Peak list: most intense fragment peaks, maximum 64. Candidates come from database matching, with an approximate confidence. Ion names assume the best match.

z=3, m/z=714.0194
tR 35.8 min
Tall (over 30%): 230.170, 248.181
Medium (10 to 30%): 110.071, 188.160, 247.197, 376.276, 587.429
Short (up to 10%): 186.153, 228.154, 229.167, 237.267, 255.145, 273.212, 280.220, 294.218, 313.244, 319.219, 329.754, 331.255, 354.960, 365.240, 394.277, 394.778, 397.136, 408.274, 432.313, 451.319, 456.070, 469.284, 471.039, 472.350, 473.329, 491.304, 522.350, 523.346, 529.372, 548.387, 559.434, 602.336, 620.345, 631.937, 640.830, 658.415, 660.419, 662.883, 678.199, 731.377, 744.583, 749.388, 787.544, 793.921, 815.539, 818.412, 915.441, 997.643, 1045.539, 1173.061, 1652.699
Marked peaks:
376.276: y1
491.304: y2
620.345: y3
749.388: y4
587.429: b1
294.218: b1 2+
815.539: b3
408.274: b3 2+
602.336: y3-H2O
731.377: y4-H2O
818.412: y5-H3PO4
997.643: b5-H3PO4
559.434: a1
787.544: a3
230.170: intact tag
Proposed peptide: [TMT6plex]-K[TMT6plex]VELS[Phospho]ES[Phospho]EEDK[TMT6plex] (0.99)
PTMs: a TMT 6/10/11-plex tag on the N-terminus, a TMT 6/10/11-plex tag on K1, phosphorylation on S5, phosphorylation on S7 and a TMT 6/10/11-plex tag on K11 | Precursor error: +0.3 ppm | Explained intensity: 52% | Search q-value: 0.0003 | Protein: Serine/arginine repetitive matrix protein 1 (SRRM1, Q8IYB3) | Location: 459-469 | Protein's organism: Homo sapiens | Neutral mass: 2139.036 Da

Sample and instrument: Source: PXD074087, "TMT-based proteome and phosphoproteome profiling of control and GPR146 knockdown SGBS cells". Organism(s): Homo sapiens. Protein digestion was performed with trypsin. Instrument used: Orbitrap Fusion Lumos. Fragmentation used: HCD.